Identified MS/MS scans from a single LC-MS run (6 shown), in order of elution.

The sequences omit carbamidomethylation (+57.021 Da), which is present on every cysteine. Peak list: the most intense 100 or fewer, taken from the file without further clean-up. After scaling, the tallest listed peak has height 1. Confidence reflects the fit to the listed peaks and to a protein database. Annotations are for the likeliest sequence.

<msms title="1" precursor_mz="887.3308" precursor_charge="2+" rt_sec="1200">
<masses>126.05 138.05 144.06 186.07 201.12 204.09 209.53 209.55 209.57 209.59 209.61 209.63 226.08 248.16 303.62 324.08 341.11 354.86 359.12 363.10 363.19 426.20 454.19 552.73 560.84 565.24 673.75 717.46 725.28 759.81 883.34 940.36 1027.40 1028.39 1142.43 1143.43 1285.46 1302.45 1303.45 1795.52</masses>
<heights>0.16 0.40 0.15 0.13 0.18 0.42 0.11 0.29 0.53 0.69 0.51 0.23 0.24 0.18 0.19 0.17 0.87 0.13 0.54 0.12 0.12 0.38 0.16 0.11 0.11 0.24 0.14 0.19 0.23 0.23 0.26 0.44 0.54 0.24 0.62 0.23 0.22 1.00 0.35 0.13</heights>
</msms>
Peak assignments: 248.16 = y2 +TK | 363.19 = y3 +D | 565.24 = y5 +SD | 725.28 = y6 +C | 883.34 = y8 +GT | 940.36 = y9 +G | 1027.40 = y10 +S | 1142.43 = y11 +D | 1302.45 = y12 +C | 359.12 = b3 +END | 1285.46 = y12-NH3 | 226.08 = b2-H2O | 341.11 = b3-H2O | 454.19 = b4-H2O | 363.10 = int(CDS) | 1143.43 = y11 13C | 1303.45 = y12 13C
Interpretation: ENDICDSGGTCSDDTK
Match confidence: 99%
Theoretical neutral mass: 1772.6465 Da
Precursor neutral mass: 1772.647 Da
Residues the ladder does not order: E1-D3, G9-T10, S12-D13, T15-K16

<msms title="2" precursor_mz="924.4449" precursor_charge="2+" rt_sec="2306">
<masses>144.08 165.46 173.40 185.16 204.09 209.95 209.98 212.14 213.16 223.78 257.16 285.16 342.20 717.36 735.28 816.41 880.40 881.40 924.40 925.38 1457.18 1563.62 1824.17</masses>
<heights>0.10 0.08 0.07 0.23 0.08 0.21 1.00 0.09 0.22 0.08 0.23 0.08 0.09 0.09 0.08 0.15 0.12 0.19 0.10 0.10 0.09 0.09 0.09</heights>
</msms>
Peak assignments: 717.36 = y6 | 816.41 = y7 +V | 213.16 = b2 +LV | 342.20 = b3 +E | 185.16 = a2
Interpretation: LVEYYSNYVNNDNIK
Match confidence: 90%
Theoretical neutral mass: 1846.8737 Da
Precursor neutral mass: 1846.875 Da
Residues the ladder does not order: L1-V2, Y4-Y8, N10-K15

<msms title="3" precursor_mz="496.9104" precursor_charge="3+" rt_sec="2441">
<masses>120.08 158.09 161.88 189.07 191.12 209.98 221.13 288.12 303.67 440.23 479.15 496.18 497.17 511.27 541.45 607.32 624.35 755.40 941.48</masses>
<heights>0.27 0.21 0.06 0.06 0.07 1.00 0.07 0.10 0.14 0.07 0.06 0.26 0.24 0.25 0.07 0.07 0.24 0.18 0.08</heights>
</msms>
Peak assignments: 440.23 = y3 +HQR | 511.27 = y4 +A | 624.35 = y5 +I | 755.40 = y6 +M | 941.48 = y7 +W | 607.32 = y5-NH3 | 158.09 = a2 | 120.08 = Imm-F
Interpretation: NAFTNWMIAHQR
Match confidence: 90%
Theoretical neutral mass: 1487.7092 Da
Precursor neutral mass: 1487.709 Da
Residues the ladder does not order: N1-N5, H10-R12

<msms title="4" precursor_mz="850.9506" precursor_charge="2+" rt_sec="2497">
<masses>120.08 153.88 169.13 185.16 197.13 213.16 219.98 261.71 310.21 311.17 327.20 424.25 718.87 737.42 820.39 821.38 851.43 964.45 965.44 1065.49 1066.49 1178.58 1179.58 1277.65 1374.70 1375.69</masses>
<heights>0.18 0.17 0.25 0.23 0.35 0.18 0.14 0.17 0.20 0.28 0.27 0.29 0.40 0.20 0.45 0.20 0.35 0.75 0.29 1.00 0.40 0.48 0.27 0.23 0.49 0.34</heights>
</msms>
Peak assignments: 820.39 = y7 | 964.45 = y9 +GS | 1065.49 = y10 +T | 1178.58 = y11 +L | 1277.65 = y12 +V | 1374.70 = y13 +P | 213.16 = b2 +IV | 327.20 = b3 +N | 424.25 = b4 +P | 185.16 = a2 | 169.13 = int(PV-CO) | 197.13 = int(PV) | 310.21 = int(PVL) | 311.17 = int(VNP) | 120.08 = Imm-F | 965.44 = y9 13C | 1066.49 = y10 13C | 1179.58 = y11 13C | 1375.69 = y13 13C
Interpretation: IVNPVLTGSPAESFNR
Match confidence: 90%
Theoretical neutral mass: 1699.8893 Da
Precursor neutral mass: 1699.887 Da
Residues the ladder does not order: I1-V2, G8-S9, P10-R16

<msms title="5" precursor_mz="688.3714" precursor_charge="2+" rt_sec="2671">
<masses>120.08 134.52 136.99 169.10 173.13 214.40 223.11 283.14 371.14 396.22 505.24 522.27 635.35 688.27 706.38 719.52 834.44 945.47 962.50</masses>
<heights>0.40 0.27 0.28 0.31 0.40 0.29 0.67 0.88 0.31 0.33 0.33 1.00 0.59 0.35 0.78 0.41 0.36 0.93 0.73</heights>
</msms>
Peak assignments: 522.27 = y4 | 635.35 = y5 +I | 706.38 = y6 +A | 834.44 = y7 +Q | 962.50 = y8 +Q | 505.24 = y4-NH3 | 945.47 = y8-NH3 | 283.14 = b4-H2O | 396.22 = b5-H2O | 120.08 = Imm-F
Interpretation: GGVSIQQAINNFK
Match confidence: 90%
Theoretical neutral mass: 1374.7256 Da
Precursor neutral mass: 1374.728 Da
Residues the ladder does not order: G1-I5, N10-K13

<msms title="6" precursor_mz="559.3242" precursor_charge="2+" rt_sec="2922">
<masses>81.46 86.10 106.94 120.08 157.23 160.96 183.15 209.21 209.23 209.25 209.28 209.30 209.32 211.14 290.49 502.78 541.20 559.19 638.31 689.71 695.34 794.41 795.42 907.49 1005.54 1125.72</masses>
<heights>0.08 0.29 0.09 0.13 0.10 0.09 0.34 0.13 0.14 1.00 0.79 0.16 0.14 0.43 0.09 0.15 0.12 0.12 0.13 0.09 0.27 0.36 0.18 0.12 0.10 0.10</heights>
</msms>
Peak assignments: 695.34 = y6 | 794.41 = y7 +V | 907.49 = y8 +L | 502.78 = y9 2+ +P | 211.14 = b2 +IP | 183.15 = a2 | 86.10 = Imm-L/I | 120.08 = Imm-F | 795.42 = y7 13C
Interpretation: IPLVGFGTWK
Match confidence: 90%
Theoretical neutral mass: 1116.6332 Da
Precursor neutral mass: 1116.634 Da
Residues the ladder does not order: G5-K10

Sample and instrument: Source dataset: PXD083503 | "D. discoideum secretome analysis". Species: Dictyostelium discoideum. Sample details: material: culture supernatant (secretome); treatment: starvation; time: 6 h; medium: phosphate buffer-sorbitol with 100 µM CaCl2. Digest: trypsin. The mass spectrometer was Q Exactive.